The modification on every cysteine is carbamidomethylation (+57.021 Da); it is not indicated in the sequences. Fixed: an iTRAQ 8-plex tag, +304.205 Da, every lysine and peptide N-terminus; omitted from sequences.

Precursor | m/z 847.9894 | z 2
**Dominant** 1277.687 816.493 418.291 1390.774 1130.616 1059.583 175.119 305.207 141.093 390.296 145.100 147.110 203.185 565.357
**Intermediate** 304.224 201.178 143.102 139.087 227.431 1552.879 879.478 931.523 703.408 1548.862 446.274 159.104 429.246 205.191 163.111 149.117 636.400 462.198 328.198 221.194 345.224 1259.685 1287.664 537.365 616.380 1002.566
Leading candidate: IFAGADLSGITGIR (prob. 99%)
Modifications: only the fixed ones
Formula: C69[13C]7H127N20[15N]O22
Calculated monoisotopic mass: 1693.9670 Da
Explained intensity: 60%
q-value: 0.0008
Source protein: Serpin domain-containing protein (A0A8C2R597)
Protein positions: 53-66
Taxon: Capra hircus
Ions assigned: 175.119 = y1, 328.198 = y3-NH3, 345.224 = y3, 390.296 = a1, 418.291 = b1, 429.246 = y4-NH3, 446.274 = y4, 537.365 = a2, 565.357 = b2, 616.380 = y6, 636.400 = b3, 703.408 = y7, 816.493 = y8, 879.478 = b6, 931.523 = y9, 1002.566 = y10, 1059.583 = y11, 1130.616 = y12, 1259.685 = y13-H2O, 1277.687 = y13

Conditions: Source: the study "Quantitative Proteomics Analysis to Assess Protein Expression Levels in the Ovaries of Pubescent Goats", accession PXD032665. The sample material stems from Capra hircus. Experimental condition: strain: Anhui white goat; material: ovary; itraq mix: prepubertal and pubertal ovaries. Digested with trypsin. Instrument: Q Exactive HF.